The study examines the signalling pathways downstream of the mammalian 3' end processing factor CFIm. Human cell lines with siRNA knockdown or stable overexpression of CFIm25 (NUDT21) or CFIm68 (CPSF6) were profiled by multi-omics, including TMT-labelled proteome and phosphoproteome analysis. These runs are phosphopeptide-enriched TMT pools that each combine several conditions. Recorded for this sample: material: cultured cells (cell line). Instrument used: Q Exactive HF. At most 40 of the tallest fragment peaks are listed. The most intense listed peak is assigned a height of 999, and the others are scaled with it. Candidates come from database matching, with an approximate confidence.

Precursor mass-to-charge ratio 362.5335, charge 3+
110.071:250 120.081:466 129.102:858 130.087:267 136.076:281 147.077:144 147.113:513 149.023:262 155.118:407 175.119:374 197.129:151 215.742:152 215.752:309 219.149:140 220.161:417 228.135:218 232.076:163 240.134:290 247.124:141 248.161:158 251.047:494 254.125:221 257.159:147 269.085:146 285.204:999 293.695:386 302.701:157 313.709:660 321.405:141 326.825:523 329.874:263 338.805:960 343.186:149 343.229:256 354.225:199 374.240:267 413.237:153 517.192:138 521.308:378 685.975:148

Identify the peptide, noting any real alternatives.
RKS(+79.97)IFVQK - 0.99

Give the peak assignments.
120.081,F immonium
129.102,y1-H2O
130.087,y1-NH3
147.113,y1
257.159,y2-H2O
285.204,b2
329.874,p-H3PO4 3+
354.225,b3-H3PO4
374.240,y3
521.308,y4

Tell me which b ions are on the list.
b2.

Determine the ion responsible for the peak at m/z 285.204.
That peak, m/z 285.204, is b2: the first 2 residues (RK), charge 1+.